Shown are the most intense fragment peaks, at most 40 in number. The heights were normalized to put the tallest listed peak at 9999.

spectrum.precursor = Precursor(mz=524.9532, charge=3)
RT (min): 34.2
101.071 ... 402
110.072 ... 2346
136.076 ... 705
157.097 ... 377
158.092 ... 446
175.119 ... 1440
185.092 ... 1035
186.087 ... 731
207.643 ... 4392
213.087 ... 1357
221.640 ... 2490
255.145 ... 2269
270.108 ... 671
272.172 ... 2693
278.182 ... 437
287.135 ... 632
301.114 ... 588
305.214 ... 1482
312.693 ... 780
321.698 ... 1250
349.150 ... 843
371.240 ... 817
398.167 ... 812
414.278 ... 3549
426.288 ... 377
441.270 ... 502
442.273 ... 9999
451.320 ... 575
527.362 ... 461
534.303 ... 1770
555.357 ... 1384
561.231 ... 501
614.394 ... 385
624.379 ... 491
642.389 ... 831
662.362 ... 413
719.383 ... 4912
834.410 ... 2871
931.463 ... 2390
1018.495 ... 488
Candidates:
* [TMTpro]-HLSPDGQYVPR, confident
Formula: C64[13C]7H110N18[15N]2O20
Precursor mass error: -0.2 ppm
Explained intensity: 89%
Bond coverage: 10 of 10
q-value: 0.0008
Protein match: Anterior gradient protein 2 homolog (AGR2, O95994)
Protein positions: 117-127
Residues the ladder does not order: none
Matched peaks:
- 175.119: y(1)
- 272.172: y(2)
- 371.240: y(3)
- 534.303: y(4)
- 662.362: y(5)
- 719.383: y(6)
- 834.410: y(7)
- 931.463: y(8)
- 1018.495: y(9)
- 442.273: b(1)
- 221.640: b(1) 2+
- 555.357: b(2)
- 278.182: b(2) 2+
- 642.389: b(3)
- 321.698: b(3) 2+
- 158.092: y(1)-NH3
- 255.145: y(2)-NH3
- 624.379: b(3)-H2O
- 312.693: b(3)-H2O 2+
- 414.278: a(1)
- 527.362: a(2)
- 614.394: a(3)
- 157.097: internal SP-CO
- 185.092: internal SP
- 186.087: internal GQ
- 213.087: internal PD
- 270.108: internal PDG
- 301.114: internal DGQ
- 349.150: internal GQY
- 398.167: internal PDGQ
- 561.231: internal PDGQY
- 101.071: imm. Q
- 110.072: imm. H
- 136.076: imm. Y
- 305.214: tag ion

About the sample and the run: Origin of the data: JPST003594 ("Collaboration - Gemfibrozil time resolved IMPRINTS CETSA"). The sample was sourced from Homo sapiens. Experimental condition: strain: PC3; fraction: 7. Protease for the digest: trypsin. How were the spectra acquired? On Q Exactive, using HCD.